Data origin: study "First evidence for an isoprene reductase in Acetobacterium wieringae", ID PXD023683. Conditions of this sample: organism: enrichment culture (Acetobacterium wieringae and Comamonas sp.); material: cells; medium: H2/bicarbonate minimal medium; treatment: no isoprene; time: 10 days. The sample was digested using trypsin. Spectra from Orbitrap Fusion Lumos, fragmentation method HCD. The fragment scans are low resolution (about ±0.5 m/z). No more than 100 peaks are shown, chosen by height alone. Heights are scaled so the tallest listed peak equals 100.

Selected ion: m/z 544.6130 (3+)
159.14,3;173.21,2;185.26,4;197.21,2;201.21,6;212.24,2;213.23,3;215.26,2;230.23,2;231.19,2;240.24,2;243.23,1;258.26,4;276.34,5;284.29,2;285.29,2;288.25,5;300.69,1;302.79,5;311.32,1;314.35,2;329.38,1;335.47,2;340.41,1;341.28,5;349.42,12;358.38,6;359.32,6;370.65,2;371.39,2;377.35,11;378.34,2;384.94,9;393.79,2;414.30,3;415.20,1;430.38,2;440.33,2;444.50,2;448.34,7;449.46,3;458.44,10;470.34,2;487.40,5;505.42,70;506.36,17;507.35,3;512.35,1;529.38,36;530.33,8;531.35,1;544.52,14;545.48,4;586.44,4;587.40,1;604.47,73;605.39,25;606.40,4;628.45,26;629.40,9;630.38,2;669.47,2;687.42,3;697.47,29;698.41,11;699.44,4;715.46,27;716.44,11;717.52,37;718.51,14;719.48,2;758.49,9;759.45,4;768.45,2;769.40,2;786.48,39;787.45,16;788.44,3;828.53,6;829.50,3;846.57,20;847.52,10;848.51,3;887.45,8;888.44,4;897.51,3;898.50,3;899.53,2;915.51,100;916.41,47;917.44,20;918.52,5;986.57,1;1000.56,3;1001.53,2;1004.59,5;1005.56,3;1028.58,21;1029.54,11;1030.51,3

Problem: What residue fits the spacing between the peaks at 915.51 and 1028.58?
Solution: Observed 113.07, residue mass 113.08, matched to leucine or isoleucine (L/I).

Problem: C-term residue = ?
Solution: Residue: lysine (K).

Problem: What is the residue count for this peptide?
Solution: Its length is 15 residues.

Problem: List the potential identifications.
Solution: RQEDVSAEIVGATEK
Certainty: 0.99

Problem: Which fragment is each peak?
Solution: y2-H2O (258.26), y2 (276.34), y6^2 (302.79), y3 (377.35), y3+i (378.34), b7-H2O^2 (384.94), b3 (414.30), b3+i (415.20), y4-H2O (430.38), y4 (448.34), b8^2 (458.44), y5-H2O (487.40), y5 (505.42), y5+i (506.36), b4 (529.38), b4+i (530.33), y6-H2O (586.44), y6-H2O+i (587.40), y6 (604.47), y6+i (605.39), b5 or b12^2 (628.45), b6-H2O (697.47), b6 (715.46), b6+i (716.44), y7 (717.52), y7+i (718.51), b7-H2O (768.45), b7 (786.48), b7+i (787.45), y8-H2O (828.53), y8 (846.57), y8+i (847.52), b8-H2O (897.51), b8 (915.51), b8+i (916.41), y10 (1004.59), y10+i (1005.56), b9 (1028.58), b9+i (1029.54)

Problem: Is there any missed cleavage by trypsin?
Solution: missed=1; after R1.